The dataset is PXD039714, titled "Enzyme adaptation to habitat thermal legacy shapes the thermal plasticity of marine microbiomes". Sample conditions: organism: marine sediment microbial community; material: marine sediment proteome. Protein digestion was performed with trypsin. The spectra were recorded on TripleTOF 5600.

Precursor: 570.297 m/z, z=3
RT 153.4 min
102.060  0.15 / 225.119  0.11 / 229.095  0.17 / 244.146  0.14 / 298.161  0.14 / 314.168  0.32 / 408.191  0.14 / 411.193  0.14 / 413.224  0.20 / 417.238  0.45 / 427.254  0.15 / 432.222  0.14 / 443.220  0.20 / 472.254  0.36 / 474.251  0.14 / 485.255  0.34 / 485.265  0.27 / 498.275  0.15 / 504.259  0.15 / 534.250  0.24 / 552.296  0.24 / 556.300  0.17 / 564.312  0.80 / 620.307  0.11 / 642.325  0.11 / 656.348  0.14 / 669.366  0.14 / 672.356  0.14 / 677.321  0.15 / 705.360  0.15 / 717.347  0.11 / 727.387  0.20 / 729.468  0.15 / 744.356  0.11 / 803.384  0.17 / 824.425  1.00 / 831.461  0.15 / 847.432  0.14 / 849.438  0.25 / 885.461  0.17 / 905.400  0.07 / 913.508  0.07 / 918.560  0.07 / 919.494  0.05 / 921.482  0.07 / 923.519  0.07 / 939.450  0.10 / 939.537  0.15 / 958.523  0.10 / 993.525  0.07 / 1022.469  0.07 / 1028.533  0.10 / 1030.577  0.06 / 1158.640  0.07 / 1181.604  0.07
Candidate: LEEIALTDPYFIER
Confidence: very strong, 99%
Modified residues: none
Intensity explained: 38%
Bond coverage: 8 of 13
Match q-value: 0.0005
Neutral mass: 1707.869 Da
Stretches of unproven order: L1-E3, L6-T7, I12-R14
Assignments: b2-H2O = 225.119 | int(PYF) = 408.191 | y3 = 417.238 | int(EIAL) = 427.254 | b4 = 485.265 | b5 = 556.300 | y4 = 564.312 | y11++ = 669.366 | y5 = 727.387 | y6 = 824.425 | b8 = 885.461 | y7 = 939.450